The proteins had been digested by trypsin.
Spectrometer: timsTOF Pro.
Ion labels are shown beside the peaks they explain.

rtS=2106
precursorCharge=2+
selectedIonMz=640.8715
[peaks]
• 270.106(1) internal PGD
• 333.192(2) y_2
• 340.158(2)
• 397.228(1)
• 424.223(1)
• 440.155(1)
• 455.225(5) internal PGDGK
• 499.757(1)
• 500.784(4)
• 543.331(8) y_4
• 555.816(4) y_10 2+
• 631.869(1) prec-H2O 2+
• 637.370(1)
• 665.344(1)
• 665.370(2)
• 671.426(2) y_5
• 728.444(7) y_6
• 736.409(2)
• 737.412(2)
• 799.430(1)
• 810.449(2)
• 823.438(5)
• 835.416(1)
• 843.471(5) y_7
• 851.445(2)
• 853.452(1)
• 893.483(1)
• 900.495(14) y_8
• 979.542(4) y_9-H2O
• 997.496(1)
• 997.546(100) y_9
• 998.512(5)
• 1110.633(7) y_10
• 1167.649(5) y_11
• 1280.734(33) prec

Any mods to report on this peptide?
No, there is none to report.

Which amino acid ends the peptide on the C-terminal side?
Lysine, symbol K.

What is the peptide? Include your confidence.
LGLPGDGKPIWK
Certainty: 0.99

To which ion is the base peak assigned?
The signal at m/z 997.546 corresponds to y_9, namely the last 9 residues (PGDGKPIWK), charge 1+.

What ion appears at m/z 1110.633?
The ion observed at m/z 1110.633 is y_10. It represents the last 10 residues (LPGDGKPIWK), charge 1+.

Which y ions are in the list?
y2, y4, y5, y6, y7, y8, y9, y10 and y11.

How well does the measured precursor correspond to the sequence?
Expected m/z 640.8717; deviation -0.3 ppm.